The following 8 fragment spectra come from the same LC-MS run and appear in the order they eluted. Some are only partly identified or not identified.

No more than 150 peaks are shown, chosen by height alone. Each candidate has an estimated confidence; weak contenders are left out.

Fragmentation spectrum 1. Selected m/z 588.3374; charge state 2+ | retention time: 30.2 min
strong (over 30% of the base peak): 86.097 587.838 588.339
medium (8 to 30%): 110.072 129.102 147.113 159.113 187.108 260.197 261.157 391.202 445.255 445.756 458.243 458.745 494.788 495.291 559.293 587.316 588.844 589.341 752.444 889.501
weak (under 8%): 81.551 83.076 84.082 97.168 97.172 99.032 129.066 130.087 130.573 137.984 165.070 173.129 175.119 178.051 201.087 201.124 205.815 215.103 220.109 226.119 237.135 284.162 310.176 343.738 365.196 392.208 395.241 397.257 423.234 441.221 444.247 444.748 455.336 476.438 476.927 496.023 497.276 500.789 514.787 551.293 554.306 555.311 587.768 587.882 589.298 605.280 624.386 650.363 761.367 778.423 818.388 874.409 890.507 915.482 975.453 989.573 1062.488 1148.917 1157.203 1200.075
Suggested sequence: SVVHQVQHIK as its M+1 isotope
Estimated probability: 0.99
Protein: DNA-directed RNA polymerase I subunit RPA1 (RpI1, P91875); Species: Drosophila melanogaster
Peak assignments: [(147.113, "y1"), (260.197, "y2"), (397.257, "y3"), (624.386, "y5"), (752.444, "y6"), (889.501, "y7"), (445.255, "y7++"), (494.788, "y8++"), (187.108, "b2"), (423.234, "b4"), (551.293, "b5"), (650.363, "b6"), (778.423, "b7"), (915.482, "b8"), (458.243, "b8++"), (514.787, "b9++"), (129.102, "y1-H2O"), (130.087, "y1-NH3"), (159.113, "a2"), (395.241, "a4"), (587.838, "precursor++"), (237.135, "internal VH"), (365.196, "internal VHQ"), (84.082, "imm(K-NH3)"), (86.097, "imm(L/I)"), (110.072, "imm(H)"), (445.756, "y7++ 13C"), (458.745, "b8++ 13C"), (495.291, "y8++ 13C"), (588.339, "precursor++ 13C"), (588.844, "precursor++ 13C2"), (589.341, "precursor++ 13C3"), (890.507, "y7 13C")]

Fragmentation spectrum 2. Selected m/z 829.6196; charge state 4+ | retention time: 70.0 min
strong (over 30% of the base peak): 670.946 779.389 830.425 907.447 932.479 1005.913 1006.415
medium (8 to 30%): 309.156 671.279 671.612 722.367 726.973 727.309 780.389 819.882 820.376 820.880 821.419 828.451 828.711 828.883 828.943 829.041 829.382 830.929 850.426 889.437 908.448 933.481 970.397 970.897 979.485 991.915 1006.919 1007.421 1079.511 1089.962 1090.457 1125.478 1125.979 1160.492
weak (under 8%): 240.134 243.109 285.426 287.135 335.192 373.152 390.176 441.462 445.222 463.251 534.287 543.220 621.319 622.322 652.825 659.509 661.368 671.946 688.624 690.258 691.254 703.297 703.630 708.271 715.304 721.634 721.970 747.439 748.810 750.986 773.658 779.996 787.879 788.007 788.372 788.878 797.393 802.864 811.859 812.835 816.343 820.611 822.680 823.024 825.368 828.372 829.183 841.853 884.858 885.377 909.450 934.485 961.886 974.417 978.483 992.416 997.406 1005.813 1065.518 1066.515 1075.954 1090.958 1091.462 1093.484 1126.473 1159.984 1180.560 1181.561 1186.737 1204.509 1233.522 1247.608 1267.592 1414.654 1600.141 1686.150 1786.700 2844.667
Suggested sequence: DFDRDVM(ox)RNESDQGSGNAPAASAGAGTSAGASTK as its M+1 isotope
Estimated probability: 0.99
Protein: Protein purity of essence (poe, Q9VLT5); Species: Drosophila melanogaster
Peak assignments: [(335.192, "y3"), (463.251, "y5"), (534.287, "y6"), (621.319, "y7"), (722.367, "y8"), (779.389, "y9"), (850.426, "y10"), (907.447, "y11"), (978.483, "y12"), (1065.518, "y13"), (652.825, "y16++"), (748.810, "b12++"), (812.835, "b13++"), (884.858, "b15++"), (970.397, "b17++"), (1005.913, "b18++"), (670.946, "b18+++"), (703.297, "b19+++"), (1089.962, "b20++"), (726.973, "b20+++"), (1125.478, "b21++"), (1204.509, "b23++"), (889.437, "y11-H2O"), (445.222, "y11-H2O++"), (961.886, "b17-NH3++"), (997.406, "b18-NH3++"), (1159.984, "b22-H2O++"), (240.134, "internal APA"), (243.109, "internal GNA"), (287.135, "internal ASAG"), (622.322, "y7 13C"), (671.279, "b18+++ 13C"), (671.612, "b18+++ 13C2"), (671.946, "b18+++ 13C3"), (703.630, "b19+++ 13C"), (727.309, "b20+++ 13C"), (780.389, "y9 13C"), (908.448, "y11 13C"), (909.450, "y11 13C2"), (970.897, "b17++ 13C"), (979.485, "y12 13C"), (1006.415, "b18++ 13C"), (1006.919, "b18++ 13C2"), (1007.421, "b18++ 13C3"), (1066.515, "y13 13C"), (1090.457, "b20++ 13C"), (1090.958, "b20++ 13C2"), (1091.462, "b20++ 13C3"), (1125.979, "b21++ 13C"), (1126.473, "b21++ 13C2"), (1160.492, "b22-H2O++ 13C")]

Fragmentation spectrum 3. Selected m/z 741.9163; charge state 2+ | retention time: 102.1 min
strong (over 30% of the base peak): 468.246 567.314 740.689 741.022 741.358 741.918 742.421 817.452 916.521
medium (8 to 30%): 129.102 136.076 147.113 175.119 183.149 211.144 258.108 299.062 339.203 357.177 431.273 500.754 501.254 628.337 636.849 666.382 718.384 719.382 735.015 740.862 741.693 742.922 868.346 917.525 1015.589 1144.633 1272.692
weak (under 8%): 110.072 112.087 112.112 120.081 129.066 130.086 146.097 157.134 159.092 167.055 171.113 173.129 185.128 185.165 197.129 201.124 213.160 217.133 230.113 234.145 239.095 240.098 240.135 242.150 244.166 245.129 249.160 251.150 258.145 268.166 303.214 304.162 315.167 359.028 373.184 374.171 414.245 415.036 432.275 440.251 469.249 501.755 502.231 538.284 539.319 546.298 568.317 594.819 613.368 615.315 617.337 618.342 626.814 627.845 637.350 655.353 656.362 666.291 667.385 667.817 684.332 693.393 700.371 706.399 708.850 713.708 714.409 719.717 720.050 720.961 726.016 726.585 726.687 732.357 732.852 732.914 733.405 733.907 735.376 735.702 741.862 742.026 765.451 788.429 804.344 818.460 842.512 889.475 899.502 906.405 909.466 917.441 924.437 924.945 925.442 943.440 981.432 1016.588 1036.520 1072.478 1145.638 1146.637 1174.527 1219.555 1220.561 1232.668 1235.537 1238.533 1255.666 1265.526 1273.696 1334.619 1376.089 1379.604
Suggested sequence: (+26)-ALQEVVVTADQRK
Estimated probability: 0.90
Protein: GH01576p (msk, Q86NK4); Species: Drosophila melanogaster
Peak assignments: [(147.113, "y1"), (303.214, "y2"), (431.273, "y3"), (546.298, "y4"), (617.337, "y5"), (718.384, "y6"), (817.452, "y7"), (916.521, "y8"), (1015.589, "y9"), (1144.633, "y10"), (1272.692, "y11"), (636.849, "y11++"), (693.393, "y12++"), (211.144, "b2"), (339.203, "b3"), (468.246, "b4"), (567.314, "b5"), (666.382, "b6"), (765.451, "b7"), (129.102, "y1-H2O"), (130.086, "y1-NH3"), (414.245, "y3-NH3"), (700.371, "y6-H2O"), (899.502, "y8-NH3"), (1255.666, "y11-NH3"), (627.845, "y11-H2O++"), (628.337, "y11-NH3++"), (183.149, "a2"), (440.251, "a4"), (539.319, "a5"), (732.914, "precursor-H2O++"), (733.405, "precursor-NH3++"), (741.918, "precursor++"), (173.129, "internal VT-CO"), (201.124, "internal VT"), (230.113, "internal QE-CO"), (240.098, "internal QE-H2O"), (242.150, "internal LQ"), (258.108, "internal QE"), (357.177, "internal QEV"), (112.087, "imm(R-NH3)"), (432.275, "y3 13C"), (469.249, "b4 13C"), (568.317, "b5 13C"), (618.342, "y5 13C"), (637.350, "y11++ 13C"), (667.385, "b6 13C"), (719.382, "y6 13C"), (733.907, "precursor-NH3++ 13C"), (742.421, "precursor++ 13C"), (742.922, "precursor++ 13C2"), (818.460, "y7 13C"), (917.525, "y8 13C"), (1016.588, "y9 13C"), (1145.638, "y10 13C"), (1146.637, "y10 13C2"), (1273.696, "y11 13C")]

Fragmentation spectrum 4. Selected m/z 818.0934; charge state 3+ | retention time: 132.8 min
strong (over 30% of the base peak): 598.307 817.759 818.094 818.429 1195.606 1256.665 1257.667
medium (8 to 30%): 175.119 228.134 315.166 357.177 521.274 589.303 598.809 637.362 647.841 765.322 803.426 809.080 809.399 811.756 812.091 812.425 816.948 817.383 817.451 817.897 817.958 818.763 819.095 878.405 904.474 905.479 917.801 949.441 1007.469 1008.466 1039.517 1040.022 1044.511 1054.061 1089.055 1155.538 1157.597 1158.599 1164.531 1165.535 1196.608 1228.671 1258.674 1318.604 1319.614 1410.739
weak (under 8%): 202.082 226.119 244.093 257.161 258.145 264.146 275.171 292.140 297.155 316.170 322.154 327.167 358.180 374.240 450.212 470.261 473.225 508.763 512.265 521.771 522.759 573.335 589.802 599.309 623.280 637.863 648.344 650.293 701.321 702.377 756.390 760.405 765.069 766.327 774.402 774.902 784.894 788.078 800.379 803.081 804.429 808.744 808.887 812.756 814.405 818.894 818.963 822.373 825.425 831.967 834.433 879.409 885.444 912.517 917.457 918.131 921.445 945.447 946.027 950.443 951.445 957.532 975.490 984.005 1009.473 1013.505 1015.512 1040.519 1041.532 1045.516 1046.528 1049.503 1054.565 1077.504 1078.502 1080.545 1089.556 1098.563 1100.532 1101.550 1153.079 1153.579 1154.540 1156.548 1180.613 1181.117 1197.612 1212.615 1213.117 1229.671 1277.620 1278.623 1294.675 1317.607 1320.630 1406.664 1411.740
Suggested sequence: ASWSEIDRVIVPGHTTEAQVQK as its M+1 isotope
Estimated probability: 0.99
Peak assignments: [(275.171, "y2"), (374.240, "y3"), (573.335, "y5"), (702.377, "y6"), (803.426, "y7"), (904.474, "y8"), (1041.532, "y9"), (521.274, "y9++"), (1098.563, "y10"), (1195.606, "y11"), (598.307, "y11++"), (1294.675, "y12"), (647.841, "y12++"), (831.967, "y15++"), (946.027, "y17++"), (1054.061, "y19++"), (765.069, "y20+++"), (945.447, "b8"), (473.225, "b8++"), (1044.511, "b9"), (522.759, "b9++"), (1157.597, "b10"), (1256.665, "b11"), (1410.739, "b13"), (774.402, "b14++"), (975.490, "b18++"), (1039.517, "b19++"), (1089.055, "b20++"), (1153.079, "b21++"), (257.161, "y2-H2O"), (258.145, "y2-NH3"), (512.265, "y9-H2O++"), (1080.545, "y10-H2O"), (589.303, "y11-H2O++"), (1228.671, "a11"), (811.756, "precursor-H2O+++"), (817.759, "precursor+++"), (228.134, "internal QV"), (292.140, "internal PGH"), (623.280, "internal PGHTTE"), (521.771, "y9++ 13C"), (589.802, "y11-H2O++ 13C"), (598.809, "y11++ 13C"), (599.309, "y11++ 13C2"), (648.344, "y12++ 13C"), (774.902, "b14++ 13C"), (804.429, "y7 13C"), (812.091, "precursor-H2O+++ 13C"), (812.425, "precursor-H2O+++ 13C2"), (812.756, "precursor-H2O+++ 13C3"), (818.094, "precursor+++ 13C"), (818.429, "precursor+++ 13C2"), (818.763, "precursor+++ 13C3"), (905.479, "y8 13C"), (1040.022, "b19++ 13C"), (1040.519, "b19++ 13C2"), (1045.516, "b9 13C"), (1054.565, "y19++ 13C"), (1089.556, "b20++ 13C"), (1153.579, "b21++ 13C"), (1158.599, "b10 13C"), (1196.608, "y11 13C"), (1197.612, "y11 13C2"), (1229.671, "a11 13C"), (1257.667, "b11 13C"), (1258.674, "b11 13C2"), (1411.740, "b13 13C")]

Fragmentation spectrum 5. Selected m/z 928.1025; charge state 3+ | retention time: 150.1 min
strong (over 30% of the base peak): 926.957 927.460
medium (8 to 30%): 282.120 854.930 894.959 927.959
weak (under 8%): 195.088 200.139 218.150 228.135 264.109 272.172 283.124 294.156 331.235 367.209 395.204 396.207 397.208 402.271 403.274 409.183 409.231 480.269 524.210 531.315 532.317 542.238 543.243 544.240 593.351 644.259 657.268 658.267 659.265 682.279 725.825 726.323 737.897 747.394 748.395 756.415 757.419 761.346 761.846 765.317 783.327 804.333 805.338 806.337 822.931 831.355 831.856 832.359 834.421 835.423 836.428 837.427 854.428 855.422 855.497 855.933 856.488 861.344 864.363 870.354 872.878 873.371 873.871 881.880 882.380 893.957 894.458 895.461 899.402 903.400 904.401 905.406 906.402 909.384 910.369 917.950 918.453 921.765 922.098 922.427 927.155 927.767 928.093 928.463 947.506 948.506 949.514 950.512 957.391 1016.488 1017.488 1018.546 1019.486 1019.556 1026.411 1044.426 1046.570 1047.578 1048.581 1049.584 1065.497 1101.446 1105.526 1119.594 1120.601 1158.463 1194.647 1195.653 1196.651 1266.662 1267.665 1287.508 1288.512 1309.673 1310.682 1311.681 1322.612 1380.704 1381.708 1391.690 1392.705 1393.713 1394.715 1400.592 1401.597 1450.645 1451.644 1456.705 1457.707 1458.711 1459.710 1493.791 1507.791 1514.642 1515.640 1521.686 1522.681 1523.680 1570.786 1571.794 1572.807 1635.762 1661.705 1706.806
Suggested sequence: HGVDDGTTSSSGGELNFTYVYIAHPR as its M+2 isotope
Estimated probability: 0.99
Protein: Uncharacterized protein DmX (Rbcn-3A, Q24593); Species: Drosophila melanogaster
Peak assignments: [(272.172, "y2"), (409.231, "y3"), (480.269, "y4"), (593.351, "y5"), (756.415, "y6"), (1018.546, "y8"), (1119.594, "y9"), (1266.662, "y10"), (1380.704, "y11"), (1493.791, "y12"), (747.394, "y12++"), (195.088, "b2"), (294.156, "b3"), (409.183, "b4"), (524.210, "b5"), (682.279, "b7"), (783.327, "b8"), (870.354, "b9"), (957.391, "b10"), (1044.426, "b11"), (1101.446, "b12"), (1158.463, "b13"), (1287.508, "b14"), (644.259, "b14++"), (1400.592, "b15"), (1514.642, "b16"), (1661.705, "b17"), (831.355, "b17++"), (881.880, "b18++"), (765.317, "b8-H2O"), (1026.411, "b11-H2O"), (872.878, "b18-H2O++"), (873.371, "b18-NH3++"), (921.765, "precursor-NH3+++"), (757.419, "y6 13C"), (831.856, "b17++ 13C"), (832.359, "b17++ 13C2"), (873.871, "b18-NH3++ 13C"), (882.380, "b18++ 13C"), (922.098, "precursor-NH3+++ 13C"), (922.427, "precursor-NH3+++ 13C2"), (1019.556, "y8 13C"), (1120.601, "y9 13C"), (1267.665, "y10 13C"), (1288.512, "b14 13C"), (1381.708, "y11 13C"), (1401.597, "b15 13C"), (1515.640, "b16 13C")]

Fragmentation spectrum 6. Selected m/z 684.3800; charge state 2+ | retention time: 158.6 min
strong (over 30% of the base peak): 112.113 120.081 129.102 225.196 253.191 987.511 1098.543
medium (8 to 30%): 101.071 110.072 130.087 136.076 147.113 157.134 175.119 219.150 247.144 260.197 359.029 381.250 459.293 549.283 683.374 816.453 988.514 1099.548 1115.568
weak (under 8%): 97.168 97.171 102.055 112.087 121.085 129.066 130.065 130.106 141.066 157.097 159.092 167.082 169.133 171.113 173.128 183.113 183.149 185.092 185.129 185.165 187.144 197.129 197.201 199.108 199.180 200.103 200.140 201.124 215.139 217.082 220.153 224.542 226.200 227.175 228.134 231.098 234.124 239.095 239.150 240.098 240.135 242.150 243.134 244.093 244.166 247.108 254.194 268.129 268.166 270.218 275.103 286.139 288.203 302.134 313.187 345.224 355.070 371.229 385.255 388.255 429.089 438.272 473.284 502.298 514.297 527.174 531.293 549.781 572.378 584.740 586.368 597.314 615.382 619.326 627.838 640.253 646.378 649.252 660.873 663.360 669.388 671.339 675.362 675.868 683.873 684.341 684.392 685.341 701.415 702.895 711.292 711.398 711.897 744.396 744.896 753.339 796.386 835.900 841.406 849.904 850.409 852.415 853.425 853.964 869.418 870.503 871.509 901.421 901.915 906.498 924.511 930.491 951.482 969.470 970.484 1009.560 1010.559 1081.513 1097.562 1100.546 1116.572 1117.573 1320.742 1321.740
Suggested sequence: (+26)-LLQGNDEIAQLK
Estimated probability: 0.70
Peak assignments: [(147.113, "y1"), (260.197, "y2"), (388.255, "y3"), (459.293, "y4"), (572.378, "y5"), (701.415, "y6"), (816.453, "y7"), (930.491, "y8"), (987.511, "y9"), (1115.568, "y10"), (253.191, "b2"), (381.250, "b3"), (438.272, "b4"), (796.386, "b7"), (129.102, "y1-H2O"), (130.087, "y1-NH3"), (371.229, "y3-NH3"), (970.484, "y9-NH3"), (1097.562, "y10-H2O"), (1098.543, "y10-NH3"), (549.283, "y10-H2O++"), (112.113, "a1"), (225.196, "a2"), (675.868, "precursor-NH3++"), (157.134, "internal IA-CO"), (185.129, "internal IA"), (200.103, "internal AQ"), (215.139, "internal EI-CO"), (242.150, "internal LQ"), (243.134, "internal EI"), (313.187, "internal IAQ"), (101.071, "imm(Q)"), (102.055, "imm(E)"), (130.106, "y1-H2O 13C"), (226.200, "a2 13C"), (254.194, "b2 13C"), (549.781, "y10-H2O++ 13C"), (988.514, "y9 13C"), (1099.548, "y10-NH3 13C"), (1100.546, "y10-NH3 13C2"), (1116.572, "y10 13C"), (1117.573, "y10 13C2")]

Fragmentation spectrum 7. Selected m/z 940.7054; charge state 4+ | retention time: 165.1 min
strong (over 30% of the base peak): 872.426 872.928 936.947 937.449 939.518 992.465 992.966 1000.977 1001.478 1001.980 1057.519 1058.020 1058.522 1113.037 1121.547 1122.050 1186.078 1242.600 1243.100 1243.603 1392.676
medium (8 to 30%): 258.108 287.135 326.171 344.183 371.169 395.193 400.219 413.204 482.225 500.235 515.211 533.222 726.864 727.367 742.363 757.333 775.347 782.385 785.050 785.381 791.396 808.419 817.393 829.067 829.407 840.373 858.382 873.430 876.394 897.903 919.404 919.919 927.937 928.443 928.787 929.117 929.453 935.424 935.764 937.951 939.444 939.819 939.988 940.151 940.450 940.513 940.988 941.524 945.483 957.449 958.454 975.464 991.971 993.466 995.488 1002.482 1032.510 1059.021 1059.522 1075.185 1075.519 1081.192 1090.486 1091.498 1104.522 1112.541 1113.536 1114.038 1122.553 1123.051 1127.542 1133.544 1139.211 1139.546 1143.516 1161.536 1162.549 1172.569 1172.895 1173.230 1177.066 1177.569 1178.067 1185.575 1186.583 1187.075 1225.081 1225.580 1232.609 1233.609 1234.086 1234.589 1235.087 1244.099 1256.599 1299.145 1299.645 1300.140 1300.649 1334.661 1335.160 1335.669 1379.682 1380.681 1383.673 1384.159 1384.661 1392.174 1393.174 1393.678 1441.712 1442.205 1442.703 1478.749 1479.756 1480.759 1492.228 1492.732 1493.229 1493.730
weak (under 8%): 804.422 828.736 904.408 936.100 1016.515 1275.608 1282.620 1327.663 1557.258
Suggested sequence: ELTSSQETVDALNQQIQEYQGLEHAHKEEQFK as its M+2 isotope
Estimated probability: 0.99
Protein: Protein lava lamp (lva, Q8MSS1); Species: Drosophila melanogaster
Peak assignments: [(808.419, "y6"), (945.483, "y7"), (1016.515, "y8"), (1282.620, "y10"), (726.864, "y12++"), (872.426, "y14++"), (936.947, "y15++"), (1000.977, "y16++"), (1057.519, "y17++"), (1121.547, "y18++"), (1185.575, "y19++"), (1242.600, "y20++"), (828.736, "y20+++"), (1299.145, "y21++"), (1334.661, "y22++"), (1392.174, "y23++"), (928.443, "y23+++"), (1441.712, "y24++"), (1492.228, "y25++"), (1172.569, "y30+++"), (344.183, "b3"), (775.347, "b7"), (876.394, "b8"), (975.464, "b9"), (1090.486, "b10"), (1161.536, "b11"), (791.396, "y6-NH3"), (782.385, "y13-NH3++"), (927.937, "y15-H2O++"), (991.971, "y16-H2O++"), (992.465, "y16-NH3++"), (1112.541, "y18-H2O++"), (1113.037, "y18-NH3++"), (1177.066, "y19-NH3++"), (1234.086, "y20-NH3++"), (326.171, "b3-H2O"), (413.204, "b4-H2O"), (500.235, "b5-H2O"), (757.333, "b7-H2O"), (858.382, "b8-H2O"), (957.449, "b9-H2O"), (1143.516, "b11-H2O"), (1256.599, "b12-H2O"), (258.108, "internal QE"), (371.169, "internal NQQ"), (727.367, "y12++ 13C"), (829.067, "y20+++ 13C"), (829.407, "y20+++ 13C2"), (872.928, "y14++ 13C"), (873.430, "y14++ 13C2"), (937.449, "y15++ 13C"), (937.951, "y15++ 13C2"), (958.454, "b9-H2O 13C"), (992.966, "y16-NH3++ 13C"), (993.466, "y16-NH3++ 13C2"), (1001.478, "y16++ 13C"), (1001.980, "y16++ 13C2"), (1002.482, "y16++ 13C3"), (1058.020, "y17++ 13C"), (1058.522, "y17++ 13C2"), (1059.021, "y17++ 13C3"), (1091.498, "b10 13C"), (1113.536, "y18-NH3++ 13C"), (1114.038, "y18-NH3++ 13C2"), (1122.050, "y18++ 13C"), (1122.553, "y18++ 13C2"), (1123.051, "y18++ 13C3"), (1162.549, "b11 13C"), (1172.895, "y30+++ 13C"), (1173.230, "y30+++ 13C2"), (1177.569, "y19-NH3++ 13C"), (1178.067, "y19-NH3++ 13C2"), (1186.078, "y19++ 13C"), (1186.583, "y19++ 13C2"), (1187.075, "y19++ 13C3"), (1234.589, "y20-NH3++ 13C"), (1235.087, "y20-NH3++ 13C2"), (1243.100, "y20++ 13C"), (1243.603, "y20++ 13C2"), (1244.099, "y20++ 13C3"), (1299.645, "y21++ 13C"), (1300.140, "y21++ 13C2"), (1300.649, "y21++ 13C3"), (1335.160, "y22++ 13C"), (1335.669, "y22++ 13C2"), (1392.676, "y23++ 13C"), (1393.174, "y23++ 13C2"), (1393.678, "y23++ 13C3"), (1442.205, "y24++ 13C"), (1442.703, "y24++ 13C2"), (1492.732, "y25++ 13C"), (1493.229, "y25++ 13C2"), (1493.730, "y25++ 13C3")]

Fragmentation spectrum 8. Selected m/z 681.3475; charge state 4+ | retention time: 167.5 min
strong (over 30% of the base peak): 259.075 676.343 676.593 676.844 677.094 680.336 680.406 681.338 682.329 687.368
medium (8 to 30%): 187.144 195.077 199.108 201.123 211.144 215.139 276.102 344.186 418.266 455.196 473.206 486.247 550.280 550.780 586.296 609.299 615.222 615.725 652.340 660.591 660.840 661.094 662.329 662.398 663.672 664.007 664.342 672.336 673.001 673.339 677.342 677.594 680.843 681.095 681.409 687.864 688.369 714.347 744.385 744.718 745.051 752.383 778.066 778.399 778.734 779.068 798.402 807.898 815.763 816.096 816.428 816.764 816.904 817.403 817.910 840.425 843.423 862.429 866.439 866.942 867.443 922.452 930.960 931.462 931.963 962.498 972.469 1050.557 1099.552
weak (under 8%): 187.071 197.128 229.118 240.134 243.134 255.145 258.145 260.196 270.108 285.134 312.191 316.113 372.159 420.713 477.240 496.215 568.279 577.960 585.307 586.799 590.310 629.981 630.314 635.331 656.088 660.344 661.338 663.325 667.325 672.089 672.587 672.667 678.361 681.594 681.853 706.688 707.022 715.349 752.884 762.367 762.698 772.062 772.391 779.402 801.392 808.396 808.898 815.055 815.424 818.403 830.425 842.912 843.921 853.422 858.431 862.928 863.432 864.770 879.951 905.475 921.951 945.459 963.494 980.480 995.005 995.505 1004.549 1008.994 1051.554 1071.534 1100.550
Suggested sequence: QM(ox)LTLEKEVEEFKHFQPGDASIK as its M+2 isotope
Estimated probability: 0.99
Protein: Dynamin (shi, P27619); Species: Drosophila melanogaster
Peak assignments: [(260.196, "y2"), (418.266, "y4"), (590.310, "y6"), (687.368, "y7"), (344.186, "y7++"), (815.424, "y8"), (962.498, "y9"), (1099.552, "y10"), (550.280, "y10++"), (752.383, "y13++"), (816.904, "y14++"), (866.439, "y15++"), (577.960, "y15+++"), (930.960, "y16++"), (995.005, "y17++"), (663.672, "y17+++"), (706.688, "y18+++"), (744.385, "y19+++"), (778.066, "y20+++"), (815.763, "y21+++"), (864.770, "y22+++"), (276.102, "b2"), (879.951, "b14++"), (201.123, "y4-NH3++"), (258.145, "y5-H2O++"), (798.402, "y8-NH3"), (945.459, "y9-NH3"), (807.898, "y14-H2O++"), (921.951, "y16-H2O++"), (922.452, "y16-NH3++"), (259.075, "b2-NH3"), (372.159, "b3-NH3"), (473.206, "b4-NH3"), (585.307, "b5-H2O"), (586.296, "b5-NH3"), (714.347, "b6-H2O"), (843.423, "b7-NH3"), (972.469, "b8-NH3"), (486.247, "b8-H2O++"), (1071.534, "b9-NH3"), (676.343, "precursor-H2O++++"), (676.593, "precursor-NH3++++"), (680.843, "precursor++++"), (187.071, "internal DA"), (187.144, "internal LT-CO"), (197.128, "internal LT-H2O"), (215.139, "internal LT"), (229.118, "internal EV"), (243.134, "internal LE"), (270.108, "internal PGD"), (285.134, "internal HF"), (550.780, "y10++ 13C"), (664.007, "y17+++ 13C"), (664.342, "y17+++ 13C2"), (676.844, "precursor-NH3++++ 13C"), (677.094, "precursor-NH3++++ 13C2"), (677.342, "precursor-NH3++++ 13C3"), (681.095, "precursor++++ 13C"), (688.369, "y7 13C"), (707.022, "y18+++ 13C"), (715.349, "b6-H2O 13C"), (744.718, "y19+++ 13C"), (745.051, "y19+++ 13C2"), (752.884, "y13++ 13C"), (778.399, "y20+++ 13C"), (778.734, "y20+++ 13C2"), (779.068, "y20+++ 13C3"), (808.396, "y14-H2O++ 13C"), (808.898, "y14-H2O++ 13C2"), (816.096, "y21+++ 13C"), (816.428, "y21+++ 13C2"), (816.764, "y21+++ 13C3"), (817.403, "y14++ 13C"), (817.910, "y14++ 13C2"), (866.942, "y15++ 13C"), (867.443, "y15++ 13C2"), (931.462, "y16++ 13C"), (931.963, "y16++ 13C2"), (963.494, "y9 13C"), (995.505, "y17++ 13C"), (1100.550, "y10 13C")]

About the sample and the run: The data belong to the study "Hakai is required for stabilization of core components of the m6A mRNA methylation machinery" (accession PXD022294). The sample was taken from Drosophila melanogaster. Conditions of this sample: strain: S2R+; material: cells; genotype: control knockdown (lacZ dsRNA). For digestion, trypsin was used. Run on Q Exactive Plus, fragmented with HCD.